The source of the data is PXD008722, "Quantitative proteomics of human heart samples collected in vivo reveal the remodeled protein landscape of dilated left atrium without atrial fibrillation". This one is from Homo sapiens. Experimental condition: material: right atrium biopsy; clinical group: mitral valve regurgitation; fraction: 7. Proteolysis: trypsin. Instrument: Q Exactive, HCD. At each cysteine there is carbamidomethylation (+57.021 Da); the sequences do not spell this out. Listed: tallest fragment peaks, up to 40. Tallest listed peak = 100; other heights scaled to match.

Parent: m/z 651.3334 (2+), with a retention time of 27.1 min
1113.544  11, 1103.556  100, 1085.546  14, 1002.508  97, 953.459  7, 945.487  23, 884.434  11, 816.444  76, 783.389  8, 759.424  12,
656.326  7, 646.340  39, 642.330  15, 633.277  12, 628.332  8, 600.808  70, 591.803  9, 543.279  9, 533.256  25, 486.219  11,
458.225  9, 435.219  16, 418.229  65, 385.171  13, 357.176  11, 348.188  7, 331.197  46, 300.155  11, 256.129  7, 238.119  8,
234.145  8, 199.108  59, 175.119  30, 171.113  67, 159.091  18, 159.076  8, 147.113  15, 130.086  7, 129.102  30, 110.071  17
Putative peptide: TPTGEGLLDSPSK [0.99]
Mods: none
Formula: C55H92N14O22
Matched intensity: 88%
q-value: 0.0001
Source protein: Supervillin (SVIL, O95425)
Location: 1111-1123
Interpreted peaks: 147.113 y1; 234.145 y2; 331.197 y3; 418.229 y4; 533.256 y5; 646.340 y6; 759.424 y7; 816.444 y8; 945.487 y9; 1002.508 y10; 1103.556 y11; 600.808 y12++; 199.108 b2; 300.155 b3; 357.176 b4; 486.219 b5; 656.326 b7; 884.434 b9; 129.102 y1-H2O; 130.086 y1-NH3; 628.332 y6-H2O; 1085.546 y11-H2O; 543.279 y11-H2O++; 591.803 y12-H2O++; 953.459 b10-H2O; 171.113 a2; 458.225 a5; 642.330 precursor-H2O++; 159.076 internal TG; 238.119 internal PTG-H2O; 256.129 internal PTG; 385.171 internal PTGE